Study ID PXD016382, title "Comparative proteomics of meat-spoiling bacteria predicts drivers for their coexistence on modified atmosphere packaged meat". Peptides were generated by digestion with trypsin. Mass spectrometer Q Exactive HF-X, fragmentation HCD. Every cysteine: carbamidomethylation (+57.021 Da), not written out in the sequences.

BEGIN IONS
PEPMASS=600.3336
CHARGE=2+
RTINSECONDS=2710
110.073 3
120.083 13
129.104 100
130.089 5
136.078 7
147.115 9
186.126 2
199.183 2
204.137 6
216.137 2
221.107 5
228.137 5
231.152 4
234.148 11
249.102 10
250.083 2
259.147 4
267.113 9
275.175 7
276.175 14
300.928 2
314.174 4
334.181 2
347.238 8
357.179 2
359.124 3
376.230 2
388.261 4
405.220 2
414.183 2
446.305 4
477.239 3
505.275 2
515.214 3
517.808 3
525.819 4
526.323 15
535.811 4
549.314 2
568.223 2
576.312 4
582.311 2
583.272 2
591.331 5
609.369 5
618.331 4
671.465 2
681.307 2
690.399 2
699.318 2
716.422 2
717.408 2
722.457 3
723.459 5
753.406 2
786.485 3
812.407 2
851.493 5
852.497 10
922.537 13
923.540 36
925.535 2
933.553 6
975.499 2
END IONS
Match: EHFDGLIIAGK [secure, 99%]
Elemental formula: C55H86N14O16 | Intensity explained: 48% | Cleavages seen: 8 of 10 | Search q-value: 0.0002 | Neutral mass: 1198.653 Da | Order taken from the database: D4-L6
Fragment matches: 147.12 is y1, 204.14 is y2, 275.18 is y3, 388.26 is y4, 786.49 is y8, 933.55 is y9, 535.81 is y10++, 267.11 is b2, 414.18 is b3, 699.32 is b6, 812.41 is b7, 129.10 is y1-H2O, 130.09 is y1-NH3, 186.13 is y2-H2O, 249.10 is b2-H2O, 568.22 is b5-H2O, 681.31 is b6-H2O, 591.33 is precursor-H2O++, 110.07 is immonium H, 120.08 is immonium F
Probable second peptide in the scan: FKAEIYVLSK, charge 2, m/z 599.36; its peaks: 234.15 is y2, 276.18 is b2, 446.31 is y4, 609.37 is y5, 722.46 is y6, 922.54 is y8